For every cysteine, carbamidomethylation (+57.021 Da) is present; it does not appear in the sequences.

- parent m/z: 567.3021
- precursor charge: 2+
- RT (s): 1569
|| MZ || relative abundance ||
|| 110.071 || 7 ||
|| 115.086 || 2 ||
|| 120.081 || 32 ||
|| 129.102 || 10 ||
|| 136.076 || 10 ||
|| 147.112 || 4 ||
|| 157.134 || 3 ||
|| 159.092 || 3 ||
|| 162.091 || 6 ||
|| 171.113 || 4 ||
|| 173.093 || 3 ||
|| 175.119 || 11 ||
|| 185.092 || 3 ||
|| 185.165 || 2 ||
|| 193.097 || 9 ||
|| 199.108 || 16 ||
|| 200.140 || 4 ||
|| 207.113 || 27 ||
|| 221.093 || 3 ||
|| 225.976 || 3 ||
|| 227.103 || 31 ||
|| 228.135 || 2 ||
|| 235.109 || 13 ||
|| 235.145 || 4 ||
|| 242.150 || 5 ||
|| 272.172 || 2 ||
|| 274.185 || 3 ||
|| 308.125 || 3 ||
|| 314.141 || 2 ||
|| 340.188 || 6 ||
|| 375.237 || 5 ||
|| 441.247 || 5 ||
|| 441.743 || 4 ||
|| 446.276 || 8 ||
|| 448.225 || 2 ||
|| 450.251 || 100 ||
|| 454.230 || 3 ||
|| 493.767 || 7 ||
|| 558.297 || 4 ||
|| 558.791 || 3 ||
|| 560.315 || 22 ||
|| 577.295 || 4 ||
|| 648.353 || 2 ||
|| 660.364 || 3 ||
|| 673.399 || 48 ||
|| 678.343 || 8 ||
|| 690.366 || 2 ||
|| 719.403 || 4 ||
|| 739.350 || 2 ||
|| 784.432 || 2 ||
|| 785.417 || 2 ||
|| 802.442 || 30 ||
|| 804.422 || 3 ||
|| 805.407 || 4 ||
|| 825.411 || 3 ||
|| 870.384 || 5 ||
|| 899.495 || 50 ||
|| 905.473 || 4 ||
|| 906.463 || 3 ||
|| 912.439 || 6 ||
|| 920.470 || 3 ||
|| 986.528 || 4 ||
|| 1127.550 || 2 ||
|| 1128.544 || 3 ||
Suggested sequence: FSPELNATVR
Estimated confidence: near certain
Modifications: none | Molecular formula: C50H80N14O16 | Monoisotopic mass: 1132.5877 Da | Explained intensity: 75% | Cleavages seen: 9 of 9 | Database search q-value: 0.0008 | Observed mass: 1132.590 Da | Order not shown by the fragments: none
Annotation:
120.081 → immonium F
173.093 → internal AT
175.119 → y1
185.092 → internal SP
199.108 → internal PE-CO
200.140 → internal LN-CO
207.113 → a2
227.103 → internal PE
228.135 → internal LN
235.109 → b2
274.185 → y2
340.188 → internal PEL
375.237 → y3
441.247 → y8-H2O²⁺
446.276 → y4
450.251 → y8²⁺
454.230 → internal PELN
493.767 → y9²⁺
558.297 → parent-H2O²⁺
558.791 → parent-NH3²⁺
560.315 → y5
673.399 → y6
784.432 → y7-H2O
785.417 → y7-NH3
802.442 → y7
899.495 → y8
986.528 → y9

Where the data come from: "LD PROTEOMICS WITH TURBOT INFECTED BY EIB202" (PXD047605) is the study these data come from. Sampled organism(s): Scophthalmus maximus. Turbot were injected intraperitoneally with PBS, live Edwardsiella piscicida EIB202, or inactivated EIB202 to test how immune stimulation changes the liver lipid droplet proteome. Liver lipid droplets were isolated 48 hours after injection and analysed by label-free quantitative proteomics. Digestion enzyme: trypsin. Spectra from Q Exactive HF, fragmentation method HCD.